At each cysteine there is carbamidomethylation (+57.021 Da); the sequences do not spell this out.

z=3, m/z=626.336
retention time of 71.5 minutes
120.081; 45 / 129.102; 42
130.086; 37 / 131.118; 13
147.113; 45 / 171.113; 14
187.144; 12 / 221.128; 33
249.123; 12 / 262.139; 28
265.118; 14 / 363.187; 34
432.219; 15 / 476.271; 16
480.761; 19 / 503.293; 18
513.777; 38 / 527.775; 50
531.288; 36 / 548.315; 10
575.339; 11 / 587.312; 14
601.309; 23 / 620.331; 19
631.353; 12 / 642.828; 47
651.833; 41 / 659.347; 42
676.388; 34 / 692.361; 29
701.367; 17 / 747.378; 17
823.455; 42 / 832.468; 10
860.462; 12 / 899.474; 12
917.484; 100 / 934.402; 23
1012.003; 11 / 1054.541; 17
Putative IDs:
* EYIRANLGHFTVITDK [very high]
Modifications: none | Formula: C85H133N23O25 | Theoretical neutral mass: 1875.9843 Da | Matched intensity: 77% | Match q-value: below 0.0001
Identified fragments: y1 147.113, y2 262.139, y3 363.187, y4 476.271, y5 575.339, y6 676.388, y7 823.455, y8²⁺ 480.761, b6 747.378, b7 860.462, b8 917.484, b9 1054.541, b9²⁺ 527.775, b10²⁺ 601.309, b11²⁺ 651.833, b12²⁺ 701.367, y1-H2O 129.102, y1-NH3 130.086, b8-H2O 899.474, b11-H2O²⁺ 642.828, b12-H2O²⁺ 692.361, a2 265.118, a7 832.468, p-H2O³⁺ 620.331, int. LG 171.113, int. FT-CO 221.128, int. FT 249.123, imm(F) 120.081

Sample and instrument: The protease here was trypsin. Fragmentation: HCD; instrument: Orbitrap Exploris 480.